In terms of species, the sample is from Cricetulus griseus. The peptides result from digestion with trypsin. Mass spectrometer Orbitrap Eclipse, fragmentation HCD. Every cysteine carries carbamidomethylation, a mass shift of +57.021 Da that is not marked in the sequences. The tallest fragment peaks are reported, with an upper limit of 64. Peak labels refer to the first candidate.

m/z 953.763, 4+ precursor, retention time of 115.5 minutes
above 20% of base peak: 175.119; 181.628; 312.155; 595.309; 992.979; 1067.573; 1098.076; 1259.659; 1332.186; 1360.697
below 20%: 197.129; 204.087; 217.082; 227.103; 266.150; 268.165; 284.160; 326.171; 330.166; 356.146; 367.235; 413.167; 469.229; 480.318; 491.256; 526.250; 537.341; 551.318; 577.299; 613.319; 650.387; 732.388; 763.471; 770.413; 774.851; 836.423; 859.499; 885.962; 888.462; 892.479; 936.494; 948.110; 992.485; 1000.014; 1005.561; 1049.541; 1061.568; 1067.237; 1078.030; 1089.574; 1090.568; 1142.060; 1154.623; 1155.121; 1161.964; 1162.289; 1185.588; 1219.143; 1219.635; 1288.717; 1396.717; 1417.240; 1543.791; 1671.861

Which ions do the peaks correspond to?
y1 175.12
y5 491.26
y9 859.50
y11 1061.57
y13 1259.66
y14 1396.72
y15 1543.79
y16++ 836.42
y17++ 885.96
y19++ 1000.01
y20++ 1049.54
y21++ 1098.08
y21+++ 732.39
y22++ 1154.62
y23++ 1219.14
y25++ 1332.19
y25+++ 888.46
y26++ 1360.70
y27++ 1417.24
y31+++ 1067.24
b2 217.08
b3 330.17
b6 613.32
b3-H2O 312.16
b6-H2O 595.31
int. VP 197.13
int. PE 227.10
int. PSV-H2O 266.15
int. PGI 268.17
int. PSV 284.16
int. PVE 326.17
int. PEE 356.15
int. VPGI 367.24
int. GPEE 413.17
int. PEEL 469.23
int. PGIVL 480.32
int. PGIVLG 537.34
int. PSVPGI 551.32
y31+++ 13C 1067.57
y22++ 13C 1155.12
y23++ 13C 1219.64

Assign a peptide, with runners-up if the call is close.
DTLPSVPGIVLGPEELPVEVVQFHPTSDGVLVSTAGR
How sure: high

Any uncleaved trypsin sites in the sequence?
It has none.

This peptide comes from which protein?
Coronin (H671_7g18649, A0A061HW82), residues 133 to 169 (shared; other genes: 1).

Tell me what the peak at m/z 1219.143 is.
The peak at m/z 1219.143 is assigned to y23++, which represents the last 23 residues (ELPVEVVQFHPTSDGVLVSTAGR), charge 2+.

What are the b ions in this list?
b2, b3 and b6.